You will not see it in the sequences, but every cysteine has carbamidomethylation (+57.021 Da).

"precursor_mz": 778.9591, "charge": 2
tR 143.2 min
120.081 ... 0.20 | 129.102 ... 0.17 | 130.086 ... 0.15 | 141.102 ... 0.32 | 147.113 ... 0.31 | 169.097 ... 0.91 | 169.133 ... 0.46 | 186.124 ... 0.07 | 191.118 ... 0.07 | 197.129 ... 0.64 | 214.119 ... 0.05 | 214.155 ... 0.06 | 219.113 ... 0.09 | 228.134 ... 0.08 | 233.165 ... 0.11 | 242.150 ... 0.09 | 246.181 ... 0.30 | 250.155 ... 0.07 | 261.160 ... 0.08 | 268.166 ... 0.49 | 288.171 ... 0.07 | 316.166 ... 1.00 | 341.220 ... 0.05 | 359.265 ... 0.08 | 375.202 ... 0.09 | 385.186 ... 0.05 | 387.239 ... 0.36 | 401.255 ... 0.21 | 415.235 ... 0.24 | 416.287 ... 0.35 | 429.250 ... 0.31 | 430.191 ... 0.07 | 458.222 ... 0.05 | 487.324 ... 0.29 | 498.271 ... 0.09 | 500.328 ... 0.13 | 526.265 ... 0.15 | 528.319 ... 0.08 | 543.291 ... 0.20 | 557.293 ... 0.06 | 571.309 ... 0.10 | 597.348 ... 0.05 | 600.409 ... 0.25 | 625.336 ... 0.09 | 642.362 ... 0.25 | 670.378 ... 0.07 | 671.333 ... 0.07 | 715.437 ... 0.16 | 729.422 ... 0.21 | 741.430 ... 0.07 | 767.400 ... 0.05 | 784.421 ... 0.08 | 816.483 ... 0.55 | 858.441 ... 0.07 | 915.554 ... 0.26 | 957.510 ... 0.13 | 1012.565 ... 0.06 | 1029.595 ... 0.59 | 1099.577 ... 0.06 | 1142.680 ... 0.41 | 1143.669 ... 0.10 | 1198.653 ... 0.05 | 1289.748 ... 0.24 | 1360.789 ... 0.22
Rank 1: VPAFLNVTDIAGLVK, 99%
Theoretical neutral mass: 1555.8974 Da; Precursor mass error: +4.0 ppm; Intensity explained: 88%; Bond coverage: 14 of 14; Taxon: Caenorhabditis elegans
Ions assigned:
120.081 ... 0.20 <Imm-F> | 129.102 ... 0.17 <y1-H2O> | 130.086 ... 0.15 <y1-NH3> | 141.102 ... 0.32 <internal PA-CO> | 147.113 ... 0.31 <y1> | 169.097 ... 0.91 <internal PA> | 169.133 ... 0.46 <a2> | 186.124 ... 0.07 <internal NV-CO> | 191.118 ... 0.07 <internal AF-CO> | 197.129 ... 0.64 <b2> | 214.119 ... 0.05 <internal NV> | 214.155 ... 0.06 <?> | 219.113 ... 0.09 <internal AF> | 228.134 ... 0.08 <internal LN> | 233.165 ... 0.11 <internal FL-CO> | 242.150 ... 0.09 <internal IAG> | 246.181 ... 0.30 <y2> | 250.155 ... 0.07 <b3-H2O> | 261.160 ... 0.08 <internal FL> | 268.166 ... 0.49 <b3> | 288.171 ... 0.07 <?> | 316.166 ... 1.00 <internal PAF> | 341.220 ... 0.05 <internal AGLV> | 359.265 ... 0.08 <y3> | 375.202 ... 0.09 <internal FLN> | 385.186 ... 0.05 <?> | 387.239 ... 0.36 <a4> | 401.255 ... 0.21 <?> | 415.235 ... 0.24 <b4> | 416.287 ... 0.35 <y4> | 429.250 ... 0.31 <internal PAFL> | 430.191 ... 0.07 <internal NVTD> | 458.222 ... 0.05 <?> | 487.324 ... 0.29 <y5> | 498.271 ... 0.09 <?> | 500.328 ... 0.13 <?> | 526.265 ... 0.15 <?> | 528.319 ... 0.08 <b5> | 543.291 ... 0.20 <internal PAFLN> | 557.293 ... 0.06 <?> | 571.309 ... 0.10 <?> | 597.348 ... 0.05 <?> | 600.409 ... 0.25 <y6> | 625.336 ... 0.09 <b6-NH3> | 642.362 ... 0.25 <b6> | 670.378 ... 0.07 <?> | 671.333 ... 0.07 <?> | 715.437 ... 0.16 <y7> | 729.422 ... 0.21 <y14^2+> | 741.430 ... 0.07 <b7> | 767.400 ... 0.05 <?> | 784.421 ... 0.08 <?> | 816.483 ... 0.55 <y8> | 858.441 ... 0.07 <?> | 915.554 ... 0.26 <y9> | 957.510 ... 0.13 <b9> | 1012.565 ... 0.06 <y10-NH3> | 1029.595 ... 0.59 <y10> | 1099.577 ... 0.06 <?> | 1142.680 ... 0.41 <y11> | 1143.669 ... 0.10 <?> | 1198.653 ... 0.05 <b12> | 1289.748 ... 0.24 <y12> | 1360.789 ... 0.22 <y13>

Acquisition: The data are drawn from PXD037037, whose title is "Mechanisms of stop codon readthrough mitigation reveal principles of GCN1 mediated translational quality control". Species in the dataset: Caenorhabditis elegans and Homo sapiens. The digesting enzyme was trypsin. The peptide ions were fragmented by HCD; the mass spectrometer was Q Exactive HF.